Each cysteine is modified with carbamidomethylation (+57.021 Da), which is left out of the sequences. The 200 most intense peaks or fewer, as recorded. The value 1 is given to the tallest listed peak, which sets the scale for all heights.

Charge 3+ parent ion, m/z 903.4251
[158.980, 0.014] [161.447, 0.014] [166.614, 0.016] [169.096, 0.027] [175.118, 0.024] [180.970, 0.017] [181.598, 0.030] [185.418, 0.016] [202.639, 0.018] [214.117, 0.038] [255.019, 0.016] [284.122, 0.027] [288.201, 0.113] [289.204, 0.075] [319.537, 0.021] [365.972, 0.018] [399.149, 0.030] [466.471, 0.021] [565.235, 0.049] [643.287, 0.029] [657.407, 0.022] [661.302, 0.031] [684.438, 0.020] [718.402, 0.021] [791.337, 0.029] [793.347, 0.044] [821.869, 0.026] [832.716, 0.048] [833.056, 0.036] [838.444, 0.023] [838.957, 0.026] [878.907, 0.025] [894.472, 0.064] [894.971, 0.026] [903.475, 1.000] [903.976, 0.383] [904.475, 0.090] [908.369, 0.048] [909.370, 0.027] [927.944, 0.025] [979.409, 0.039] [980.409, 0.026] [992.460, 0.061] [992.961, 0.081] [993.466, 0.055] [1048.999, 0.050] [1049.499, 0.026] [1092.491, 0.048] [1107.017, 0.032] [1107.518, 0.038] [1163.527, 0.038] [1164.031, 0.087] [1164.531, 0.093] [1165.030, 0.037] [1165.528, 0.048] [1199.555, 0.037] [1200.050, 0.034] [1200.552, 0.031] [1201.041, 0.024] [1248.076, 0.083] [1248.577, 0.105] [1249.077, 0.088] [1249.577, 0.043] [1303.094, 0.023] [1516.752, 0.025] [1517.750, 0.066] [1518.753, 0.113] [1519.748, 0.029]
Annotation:
  175.118 y1
  565.235 y4
  793.347 y6
  908.369 y7
  979.409 y8
  1092.491 y9
  1163.527 y10
  821.869 y14^2
  927.944 y16^2
  992.460 y17^2
  1048.999 y18^2
  1164.031 y20^2
  1199.555 y21^2
  1248.076 y22^2
  214.117 b2
  284.122 PAD internal
  399.149 PADD internal
  909.370 y7 M+1
  980.409 y8 M+1
  992.961 y17^2 M+1
  993.466 y17^2 M+2
  1049.499 y18^2 M+1
  1164.531 y20^2 M+1
  1165.030 y20^2 M+2
  1165.528 y20^2 M+3
  1200.050 y21^2 M+1
  1200.552 y21^2 M+2
  1248.577 y22^2 M+1
  1249.077 y22^2 M+2
  1249.577 y22^2 M+3
Proposed sequence: VNPADDIEVINTELALADLDTCER with a sodium ion in place of a proton (+21.982 Da) (unlocalised) (0.90)
Neutral mass: 2707.253 Da

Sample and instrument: Cleavage enzyme: trypsin. Data were collected with HCD fragmentation on Orbitrap Fusion Lumos.